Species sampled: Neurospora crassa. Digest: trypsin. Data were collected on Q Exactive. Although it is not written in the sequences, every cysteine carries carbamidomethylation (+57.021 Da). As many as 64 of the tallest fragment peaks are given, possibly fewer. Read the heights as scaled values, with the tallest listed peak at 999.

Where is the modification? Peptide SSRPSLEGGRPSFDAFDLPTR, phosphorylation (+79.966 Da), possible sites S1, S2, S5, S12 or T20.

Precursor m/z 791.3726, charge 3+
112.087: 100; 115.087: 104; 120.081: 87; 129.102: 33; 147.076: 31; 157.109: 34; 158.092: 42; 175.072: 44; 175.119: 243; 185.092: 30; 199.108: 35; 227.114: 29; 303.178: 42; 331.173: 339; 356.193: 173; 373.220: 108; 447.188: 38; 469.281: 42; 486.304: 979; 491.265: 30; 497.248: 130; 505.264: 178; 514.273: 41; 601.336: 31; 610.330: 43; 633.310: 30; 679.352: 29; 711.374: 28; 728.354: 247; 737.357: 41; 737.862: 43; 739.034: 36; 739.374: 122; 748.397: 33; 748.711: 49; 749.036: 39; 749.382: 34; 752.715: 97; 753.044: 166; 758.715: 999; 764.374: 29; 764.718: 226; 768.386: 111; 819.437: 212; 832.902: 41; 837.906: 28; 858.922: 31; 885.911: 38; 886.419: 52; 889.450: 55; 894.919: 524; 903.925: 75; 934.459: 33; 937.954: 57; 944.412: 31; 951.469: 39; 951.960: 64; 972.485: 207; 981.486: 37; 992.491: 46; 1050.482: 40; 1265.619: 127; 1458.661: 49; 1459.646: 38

For b2 at 175.072 and b3 at 331.173, S5 gives a match and placement on S2 gives none. For b2 at 175.072 and b3 at 331.173, S5 gives a match and placement on S1 gives none. Judged by y14 2+ at 768.386, y16 2+ at 889.450 and y11 at 1265.619, the fit is to S5 and not to S12. site: S5 | peptide: SSRPS(ph)LEGGRPSFDAFDLPTR.

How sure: 98%
Fragment ions:
* 112.087 = R-NH3 immonium
* 120.081 = F immonium
* 147.076 = a2
* 157.109 = y1-H2O
* 158.092 = y1-NH3
* 175.072 = b2
* 175.119 = y1
* 185.092 = int PS
* 199.108 = int PT
* 303.178 = a3
* 331.173 = b3
* 356.193 = y3-NH3
* 373.220 = y3
* 447.188 = int PSFD
* 469.281 = y4-NH3
* 486.304 = y4
* 497.248 = b5-H3PO4
* 505.264 = b10-H3PO4 2+
* 601.336 = y5
* 610.330 = b6-H3PO4
* 633.310 = y11 2+
* 728.354 = b14-H3PO4 2+
* 739.374 = b7-H3PO4
* 748.397 = y6
* 758.715 = p-H3PO4 3+
* 768.386 = y14 2+
* 819.437 = y7
* 832.902 = y15 2+
* 889.450 = y16 2+
* 894.919 = b17-H3PO4 2+
* 934.459 = y8
* 951.469 = b18-H3PO4 2+
* 972.485 = y18-H3PO4 2+
* 1265.619 = y11